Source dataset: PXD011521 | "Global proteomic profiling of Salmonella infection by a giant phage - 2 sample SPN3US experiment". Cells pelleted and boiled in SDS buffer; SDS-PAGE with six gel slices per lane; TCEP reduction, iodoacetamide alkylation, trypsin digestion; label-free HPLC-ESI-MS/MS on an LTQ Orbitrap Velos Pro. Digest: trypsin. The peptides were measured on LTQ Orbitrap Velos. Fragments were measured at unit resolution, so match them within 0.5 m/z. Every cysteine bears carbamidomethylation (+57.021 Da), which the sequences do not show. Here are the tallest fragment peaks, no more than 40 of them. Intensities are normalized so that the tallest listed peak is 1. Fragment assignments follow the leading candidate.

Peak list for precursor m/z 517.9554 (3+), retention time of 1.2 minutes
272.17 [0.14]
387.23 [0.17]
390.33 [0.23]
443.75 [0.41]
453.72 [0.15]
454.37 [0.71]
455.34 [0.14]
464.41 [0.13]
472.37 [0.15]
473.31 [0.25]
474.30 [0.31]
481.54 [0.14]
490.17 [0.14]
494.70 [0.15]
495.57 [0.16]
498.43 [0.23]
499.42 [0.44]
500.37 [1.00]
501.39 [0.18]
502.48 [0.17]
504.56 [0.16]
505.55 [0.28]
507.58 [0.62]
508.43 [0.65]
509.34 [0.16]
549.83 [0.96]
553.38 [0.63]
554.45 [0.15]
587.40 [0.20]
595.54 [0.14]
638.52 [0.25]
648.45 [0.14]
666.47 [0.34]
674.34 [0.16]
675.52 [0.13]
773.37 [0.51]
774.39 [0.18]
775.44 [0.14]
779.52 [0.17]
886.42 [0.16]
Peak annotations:
454.37	y4
553.38	y5
666.47	y6
779.52	y7
390.33	y7^2
474.30	b5
674.34	b7
773.37	b8
387.23	b8^2
886.42	b9
443.75	b9^2
500.37	b10^2
549.83	b11^2
455.34	y4 isotope
554.45	y5 isotope
774.39	b8 isotope
Rank 1: [Acetyl]-ASGTDEAVILVPPIK (0.30)